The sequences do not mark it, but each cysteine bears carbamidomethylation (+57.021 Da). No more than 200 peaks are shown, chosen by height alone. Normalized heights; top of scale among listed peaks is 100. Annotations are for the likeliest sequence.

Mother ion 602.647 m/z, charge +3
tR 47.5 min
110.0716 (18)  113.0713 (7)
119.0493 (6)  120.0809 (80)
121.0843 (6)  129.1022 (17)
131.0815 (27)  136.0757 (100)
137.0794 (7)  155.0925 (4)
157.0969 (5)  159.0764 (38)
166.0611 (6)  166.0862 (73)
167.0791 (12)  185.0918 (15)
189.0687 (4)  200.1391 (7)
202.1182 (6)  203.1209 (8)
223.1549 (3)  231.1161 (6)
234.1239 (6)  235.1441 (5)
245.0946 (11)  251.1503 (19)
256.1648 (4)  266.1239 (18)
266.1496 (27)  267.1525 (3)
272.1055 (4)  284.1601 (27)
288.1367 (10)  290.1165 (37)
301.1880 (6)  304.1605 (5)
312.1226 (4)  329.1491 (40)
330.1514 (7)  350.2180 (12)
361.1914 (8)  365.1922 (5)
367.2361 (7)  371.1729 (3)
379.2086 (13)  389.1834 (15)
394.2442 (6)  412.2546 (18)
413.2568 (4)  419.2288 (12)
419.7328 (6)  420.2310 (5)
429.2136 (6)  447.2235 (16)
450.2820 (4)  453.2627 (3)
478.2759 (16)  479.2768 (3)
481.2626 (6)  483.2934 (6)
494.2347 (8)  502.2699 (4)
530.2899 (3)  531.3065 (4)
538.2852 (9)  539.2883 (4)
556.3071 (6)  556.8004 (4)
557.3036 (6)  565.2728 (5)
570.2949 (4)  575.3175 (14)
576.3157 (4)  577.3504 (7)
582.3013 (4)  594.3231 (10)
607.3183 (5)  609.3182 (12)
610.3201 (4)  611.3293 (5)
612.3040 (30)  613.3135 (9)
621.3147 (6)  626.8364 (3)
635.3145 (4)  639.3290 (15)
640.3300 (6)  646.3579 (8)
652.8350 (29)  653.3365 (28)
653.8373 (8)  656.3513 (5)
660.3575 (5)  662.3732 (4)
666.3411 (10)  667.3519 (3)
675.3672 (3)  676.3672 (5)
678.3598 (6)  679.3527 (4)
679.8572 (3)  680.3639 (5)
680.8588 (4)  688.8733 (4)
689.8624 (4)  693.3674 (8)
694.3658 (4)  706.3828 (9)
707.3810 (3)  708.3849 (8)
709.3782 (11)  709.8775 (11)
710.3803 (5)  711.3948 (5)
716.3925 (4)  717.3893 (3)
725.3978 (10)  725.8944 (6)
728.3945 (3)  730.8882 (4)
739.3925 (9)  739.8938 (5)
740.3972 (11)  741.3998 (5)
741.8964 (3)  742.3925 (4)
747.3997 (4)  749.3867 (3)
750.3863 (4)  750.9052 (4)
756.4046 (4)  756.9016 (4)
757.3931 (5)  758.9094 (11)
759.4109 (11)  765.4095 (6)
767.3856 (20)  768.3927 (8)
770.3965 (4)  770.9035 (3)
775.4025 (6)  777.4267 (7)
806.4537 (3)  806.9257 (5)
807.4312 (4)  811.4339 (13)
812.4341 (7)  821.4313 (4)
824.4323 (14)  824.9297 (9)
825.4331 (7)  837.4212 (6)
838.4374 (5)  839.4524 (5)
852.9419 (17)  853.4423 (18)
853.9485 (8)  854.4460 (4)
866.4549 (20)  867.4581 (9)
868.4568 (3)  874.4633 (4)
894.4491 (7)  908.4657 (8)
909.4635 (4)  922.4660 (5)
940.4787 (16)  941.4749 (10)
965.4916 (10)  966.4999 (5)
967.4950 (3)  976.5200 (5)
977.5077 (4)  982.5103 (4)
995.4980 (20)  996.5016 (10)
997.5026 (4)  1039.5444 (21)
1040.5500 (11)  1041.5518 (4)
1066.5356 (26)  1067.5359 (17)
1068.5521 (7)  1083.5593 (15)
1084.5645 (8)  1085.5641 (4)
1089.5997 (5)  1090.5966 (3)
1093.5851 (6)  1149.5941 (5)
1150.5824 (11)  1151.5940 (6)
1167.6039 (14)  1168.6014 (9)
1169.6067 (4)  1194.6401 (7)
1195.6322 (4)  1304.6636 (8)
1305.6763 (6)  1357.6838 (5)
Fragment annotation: 166.0862 [y_1+], 329.1491 [y_2+], 612.3040 [y_5+], 740.3972 [y_6+], 811.4339 [y_7+], 940.4787 [y_8+], 1039.5444 [y_9+], 1167.6039 [y_10+], 1304.6636 [y_11+], 652.8350 [y_11++], 709.3782 [y_12++], 758.9094 [y_13++], 824.4323 [y_14++], 852.9419 [y_15++], 159.0764 [b_2+], 290.1165 [b_3+], 389.1834 [b_4+], 502.2699 [b_5+], 639.3290 [b_6+], 767.3856 [b_7+], 866.4549 [b_8+], 995.4980 [b_9+], 1066.5356 [b_10+], 1194.6401 [b_11+], 689.8624 [b_13++], 739.3925 [b_14++], 922.4660 [y_8-H2O+], 1149.5941 [y_10-H2O+], 1150.5824 [y_10-NH3+], 272.1055 [b_3-H2O+], 371.1729 [b_4-H2O+], 621.3147 [b_6-H2O+], 730.8882 [b_14-NH3++], 131.0815 [a_2+], 361.1914 [a_4+], 611.3293 [a_6+], 157.0969 [PS-CO internal], 185.0918 [PS internal], 189.0687 [GM internal], 200.1391 [AK internal], 203.1209 [MV-CO internal], 223.1549 [IH-CO internal], 231.1161 [MV internal], 251.1503 [IH internal], 266.1239 [HQ internal], 266.1496 [PSV-H2O internal], 284.1601 [PSV internal], 288.1367 [GMV internal], 350.2180 [VIH internal], 365.1922 [HQV internal], 379.2086 [IHQ internal], 412.2546 [KPSV internal], 447.2235 [PSVY internal], 478.2759 [VIHQ internal], 481.2626 [MVIH internal], 494.2347 [HQVE internal], 110.0716 [Imm-H], 120.0809 [Imm-F], 136.0757 [Imm-Y], 121.0843 [Imm-F isotope], 137.0794 [Imm-Y isotope], 267.1525 [PSV-H2O internal isotope], 330.1514 [y_2+ isotope], 413.2568 [KPSV internal isotope], 479.2768 [VIHQ internal isotope], 640.3300 [b_6+ isotope], 653.3365 [y_11++ isotope], 653.8373 [y_11++ 2nd isotope], 709.8775 [y_12++ isotope], 710.3803 [y_12++ 2nd isotope], 739.8938 [b_14++ isotope], 741.3998 [y_6+ isotope], 759.4109 [y_13++ isotope], 768.3927 [b_7+ isotope], 812.4341 [y_7+ isotope], 824.9297 [y_14++ isotope], 825.4331 [y_14++ 2nd isotope], 853.4423 [y_15++ isotope], 853.9485 [y_15++ 2nd isotope], 854.4460 [y_15++ 3rd isotope], 867.4581 [b_8+ isotope], 868.4568 [b_8+ 2nd isotope], 941.4749 [y_8+ isotope], 996.5016 [b_9+ isotope], 997.5026 [b_9+ 2nd isotope], 1040.5500 [y_9+ isotope], 1041.5518 [y_9+ 2nd isotope], 1067.5359 [b_10+ isotope], 1151.5940 [y_10-NH3+ isotope], 1168.6014 [y_10+ isotope], 1169.6067 [y_10+ 2nd isotope], 1305.6763 [y_11+ isotope]
Sequence: TGMVIHQVEAKPSVYF - 99%
Elemental formula: C83H128N20O23S
Explained intensity: 68%
Cleavages seen: 14 of 15
Residues the ladder does not order: P12-S13

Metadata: Source organism: Homo sapiens. For these spectra the fragmentation method was HCD.